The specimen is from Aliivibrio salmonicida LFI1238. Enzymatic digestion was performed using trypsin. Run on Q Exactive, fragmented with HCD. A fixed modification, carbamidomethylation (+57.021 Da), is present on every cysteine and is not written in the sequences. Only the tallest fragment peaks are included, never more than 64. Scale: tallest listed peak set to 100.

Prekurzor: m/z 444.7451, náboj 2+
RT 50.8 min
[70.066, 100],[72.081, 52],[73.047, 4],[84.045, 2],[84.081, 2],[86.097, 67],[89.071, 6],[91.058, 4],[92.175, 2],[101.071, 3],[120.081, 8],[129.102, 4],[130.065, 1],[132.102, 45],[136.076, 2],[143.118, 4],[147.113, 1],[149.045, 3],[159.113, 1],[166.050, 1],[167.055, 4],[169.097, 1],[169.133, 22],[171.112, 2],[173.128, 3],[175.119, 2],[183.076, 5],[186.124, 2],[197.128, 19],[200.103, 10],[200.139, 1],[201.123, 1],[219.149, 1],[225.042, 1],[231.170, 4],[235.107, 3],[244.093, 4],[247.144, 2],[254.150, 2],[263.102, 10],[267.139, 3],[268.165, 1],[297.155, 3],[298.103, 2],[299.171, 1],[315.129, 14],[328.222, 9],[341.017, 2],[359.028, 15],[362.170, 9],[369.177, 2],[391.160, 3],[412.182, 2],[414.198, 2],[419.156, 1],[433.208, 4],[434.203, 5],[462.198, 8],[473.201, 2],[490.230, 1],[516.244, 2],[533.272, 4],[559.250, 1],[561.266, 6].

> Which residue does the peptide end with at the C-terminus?
Leucine or isoleucine [L/I].

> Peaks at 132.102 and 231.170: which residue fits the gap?
The spacing comes out at 99.068. That corresponds to valine (V), residue mass 99.068.

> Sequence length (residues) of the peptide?
Number of residues: 8.

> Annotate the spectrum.
y1 +L = 132.10, y2 +V = 231.17, y3 +P = 328.22, b2 +AQ = 200.10, b3 +D = 315.13, b4 +F = 462.20, b5 +V = 561.27, b2-NH3 = 183.08, b3-NH3 = 298.10, a4 = 434.20, a5 = 533.27, internal VP-CO = 169.13, internal VP = 197.13, internal FV-CO = 219.15, internal DF-CO = 235.11, internal QD = 244.09, internal FV = 247.14, internal DF = 263.10, internal DFV = 362.17, internal QDF = 391.16, internal QDFV = 490.23, imm(P) = 70.07, imm(V) = 72.08, imm(Q-NH3) = 84.05, imm(L/I) = 86.10, imm(Q) = 101.07, imm(F) = 120.08

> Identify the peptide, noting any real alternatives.
- AQDFVPVL, 99%

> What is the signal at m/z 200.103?
Identity of m/z 200.103: b2 - the first 2 residues (AQ), charge 1+.

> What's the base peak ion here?
m/z 70.066 is labelled imm(P), which refers to the immonium ion of proline.

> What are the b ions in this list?
b2, b3, b4 and b5.